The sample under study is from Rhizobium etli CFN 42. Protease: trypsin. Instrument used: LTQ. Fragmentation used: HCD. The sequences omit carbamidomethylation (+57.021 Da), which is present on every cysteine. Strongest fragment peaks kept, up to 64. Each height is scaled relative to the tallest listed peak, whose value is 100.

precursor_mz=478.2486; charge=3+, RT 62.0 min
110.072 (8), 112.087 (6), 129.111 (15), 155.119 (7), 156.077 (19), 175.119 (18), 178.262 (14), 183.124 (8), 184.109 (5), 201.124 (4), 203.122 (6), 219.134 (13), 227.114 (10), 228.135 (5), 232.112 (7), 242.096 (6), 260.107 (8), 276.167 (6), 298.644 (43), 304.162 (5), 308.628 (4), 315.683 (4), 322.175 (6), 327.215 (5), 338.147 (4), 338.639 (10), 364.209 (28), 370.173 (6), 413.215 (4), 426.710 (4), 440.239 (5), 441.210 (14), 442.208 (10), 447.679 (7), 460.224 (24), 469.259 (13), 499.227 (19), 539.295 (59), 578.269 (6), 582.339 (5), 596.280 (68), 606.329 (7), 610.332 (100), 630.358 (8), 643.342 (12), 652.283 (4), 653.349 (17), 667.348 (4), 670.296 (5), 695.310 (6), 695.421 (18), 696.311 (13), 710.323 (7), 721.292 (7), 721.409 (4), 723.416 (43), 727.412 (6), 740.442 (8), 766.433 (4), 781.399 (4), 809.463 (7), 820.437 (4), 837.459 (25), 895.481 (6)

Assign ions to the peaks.
156.077 is y1, 227.114 is y2, 442.208 is y4, 499.227 is y5, 596.280 is y6, 298.644 is y6^2, 710.323 is y7, 327.215 is b3, 539.295 is b5, 610.332 is b6, 723.416 is b7, 837.459 is b8, 338.147 is y3-NH3, 578.269 is y6-H2O, 820.437 is b8-NH3, 582.339 is a6, 695.421 is a7, 809.463 is a8, 228.135 is internal LN, 370.173 is internal PGSQ, 441.210 is internal PGSQA, 110.072 is immonium H, 112.087 is immonium R-NH3

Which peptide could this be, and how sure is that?
RLGPDALNPGSQAH [firm, 99%]

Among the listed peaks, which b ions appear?
b3, b5, b6, b7 and b8.

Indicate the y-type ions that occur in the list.
y1, y2, y4, y5, y6 and y7.

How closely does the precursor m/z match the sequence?
Theoretical m/z = 478.2479, thus error = +1.5 ppm.